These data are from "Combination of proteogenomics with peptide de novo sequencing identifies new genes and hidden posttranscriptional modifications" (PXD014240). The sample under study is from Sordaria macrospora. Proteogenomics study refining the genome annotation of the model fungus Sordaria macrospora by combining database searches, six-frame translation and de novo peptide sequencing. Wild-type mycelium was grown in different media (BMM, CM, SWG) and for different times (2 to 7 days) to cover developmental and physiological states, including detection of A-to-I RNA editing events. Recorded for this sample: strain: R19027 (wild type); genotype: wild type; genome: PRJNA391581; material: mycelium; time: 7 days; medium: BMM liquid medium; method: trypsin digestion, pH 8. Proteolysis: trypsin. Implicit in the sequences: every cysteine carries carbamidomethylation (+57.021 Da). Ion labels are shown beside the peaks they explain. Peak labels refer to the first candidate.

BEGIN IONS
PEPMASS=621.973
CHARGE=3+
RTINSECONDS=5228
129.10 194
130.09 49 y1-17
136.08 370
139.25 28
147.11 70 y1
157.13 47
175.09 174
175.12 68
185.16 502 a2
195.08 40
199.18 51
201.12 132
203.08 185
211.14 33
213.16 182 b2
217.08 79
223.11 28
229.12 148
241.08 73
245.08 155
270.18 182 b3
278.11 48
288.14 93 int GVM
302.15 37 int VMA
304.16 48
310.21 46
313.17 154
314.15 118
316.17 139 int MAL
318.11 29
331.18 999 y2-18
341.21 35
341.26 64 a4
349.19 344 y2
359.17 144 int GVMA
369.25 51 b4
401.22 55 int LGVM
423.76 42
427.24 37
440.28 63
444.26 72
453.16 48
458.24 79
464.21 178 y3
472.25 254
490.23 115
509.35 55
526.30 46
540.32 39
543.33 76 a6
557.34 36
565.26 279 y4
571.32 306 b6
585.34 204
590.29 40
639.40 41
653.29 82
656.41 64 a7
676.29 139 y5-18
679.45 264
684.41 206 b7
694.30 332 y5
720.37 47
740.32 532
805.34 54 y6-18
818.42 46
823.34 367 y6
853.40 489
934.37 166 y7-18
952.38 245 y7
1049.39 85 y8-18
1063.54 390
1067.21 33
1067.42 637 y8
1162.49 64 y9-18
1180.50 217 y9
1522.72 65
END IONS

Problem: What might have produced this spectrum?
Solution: VLGVMALLDEEETDW[+15.9949]K (90%)